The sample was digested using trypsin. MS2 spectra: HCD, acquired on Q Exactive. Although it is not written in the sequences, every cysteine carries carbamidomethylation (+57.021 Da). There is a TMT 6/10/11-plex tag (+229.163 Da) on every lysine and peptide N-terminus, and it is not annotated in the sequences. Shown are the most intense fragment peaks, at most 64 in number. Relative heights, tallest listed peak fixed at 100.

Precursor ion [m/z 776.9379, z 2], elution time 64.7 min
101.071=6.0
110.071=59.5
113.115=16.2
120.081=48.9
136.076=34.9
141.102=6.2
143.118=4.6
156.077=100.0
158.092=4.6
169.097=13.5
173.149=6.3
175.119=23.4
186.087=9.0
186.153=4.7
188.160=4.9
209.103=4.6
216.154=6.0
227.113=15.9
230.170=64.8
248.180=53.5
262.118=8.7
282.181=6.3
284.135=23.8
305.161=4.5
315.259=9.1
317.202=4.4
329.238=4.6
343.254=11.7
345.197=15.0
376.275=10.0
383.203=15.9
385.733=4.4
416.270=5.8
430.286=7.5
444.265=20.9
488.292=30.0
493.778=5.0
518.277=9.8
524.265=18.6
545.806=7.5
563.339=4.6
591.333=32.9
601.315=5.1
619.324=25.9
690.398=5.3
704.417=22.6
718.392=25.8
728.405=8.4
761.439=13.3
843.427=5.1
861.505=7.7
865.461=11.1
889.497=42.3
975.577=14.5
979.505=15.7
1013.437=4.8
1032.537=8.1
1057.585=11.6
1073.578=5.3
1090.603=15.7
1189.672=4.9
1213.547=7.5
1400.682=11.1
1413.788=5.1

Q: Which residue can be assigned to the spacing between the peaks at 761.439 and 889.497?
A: Delta = 128.058; match: glutamine (Q) (residue mass 128.059).

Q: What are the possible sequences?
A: DVFIGQPAIVGAH - near certain

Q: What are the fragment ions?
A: 101.071 -> immonium Q | 110.071 -> immonium H | 120.081 -> immonium F | 141.102 -> int. PA-CO | 156.077 -> y1 | 158.092 -> int. GQ-CO | 169.097 -> int. PA | 186.087 -> int. GQ | 209.103 -> y2-H2O | 227.113 -> y2 | 230.170 -> tag ion | 282.181 -> int. PAI | 284.135 -> y3 | 317.202 -> a1 | 345.197 -> b1 | 383.203 -> y4 | 416.270 -> a2 | 444.265 -> b2 | 563.339 -> a3 | 591.333 -> b3 | 704.417 -> b4 | 761.439 -> b5 | 861.505 -> a6 | 889.497 -> b6 | 1057.585 -> b8

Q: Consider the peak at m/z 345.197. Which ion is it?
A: You are looking at b1 at m/z 345.197, which corresponds to the first residue (D), charge 1+.